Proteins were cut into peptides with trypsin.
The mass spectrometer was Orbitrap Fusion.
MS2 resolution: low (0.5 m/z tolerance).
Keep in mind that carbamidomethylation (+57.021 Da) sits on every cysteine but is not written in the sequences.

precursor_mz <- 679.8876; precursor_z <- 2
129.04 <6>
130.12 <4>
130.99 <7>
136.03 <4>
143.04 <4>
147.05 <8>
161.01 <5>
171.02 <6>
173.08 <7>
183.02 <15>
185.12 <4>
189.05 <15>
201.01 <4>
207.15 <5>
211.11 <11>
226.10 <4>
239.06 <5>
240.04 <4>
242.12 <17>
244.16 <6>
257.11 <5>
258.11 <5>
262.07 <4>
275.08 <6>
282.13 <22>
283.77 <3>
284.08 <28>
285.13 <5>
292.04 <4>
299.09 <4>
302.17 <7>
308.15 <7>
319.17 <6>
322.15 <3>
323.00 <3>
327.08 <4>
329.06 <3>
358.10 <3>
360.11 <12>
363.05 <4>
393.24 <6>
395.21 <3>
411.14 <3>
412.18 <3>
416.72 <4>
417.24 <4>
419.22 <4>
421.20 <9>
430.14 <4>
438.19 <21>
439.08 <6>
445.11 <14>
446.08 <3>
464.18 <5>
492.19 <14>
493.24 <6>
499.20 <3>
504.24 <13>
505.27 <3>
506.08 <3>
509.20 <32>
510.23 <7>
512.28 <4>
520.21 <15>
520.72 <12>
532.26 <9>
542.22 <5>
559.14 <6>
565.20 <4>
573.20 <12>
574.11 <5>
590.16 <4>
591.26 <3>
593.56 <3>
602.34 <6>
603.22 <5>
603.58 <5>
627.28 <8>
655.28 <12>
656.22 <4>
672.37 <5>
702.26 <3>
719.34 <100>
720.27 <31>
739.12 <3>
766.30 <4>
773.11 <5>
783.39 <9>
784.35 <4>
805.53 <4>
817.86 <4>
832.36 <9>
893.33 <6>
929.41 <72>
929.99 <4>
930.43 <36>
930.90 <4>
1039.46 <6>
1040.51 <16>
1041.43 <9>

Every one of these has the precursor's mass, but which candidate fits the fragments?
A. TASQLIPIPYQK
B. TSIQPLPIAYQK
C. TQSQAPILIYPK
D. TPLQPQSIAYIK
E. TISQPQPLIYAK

Candidate B.

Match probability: 0.99
Labelled peaks:
y1: 147.05
y2: 275.08
y3: 438.19
y4: 509.20
y6: 719.34
y6^2: 360.11
y7: 832.36
y8: 929.41
b2: 189.05
b3: 302.17
b4: 430.14
y1-18: 129.04
y2-18: 257.11
y2-17: 258.11
y3-17: 421.20
y4-17: 492.19
y9-17: 1040.51
b2-18: 171.02
b3-18: 284.08
b4-18: 412.18
a2: 161.01
a5: 499.20
immonium Y: 136.03
y3+i: 439.08
y4-17+i: 493.24
y6+i: 720.27
y9-17+i: 1041.43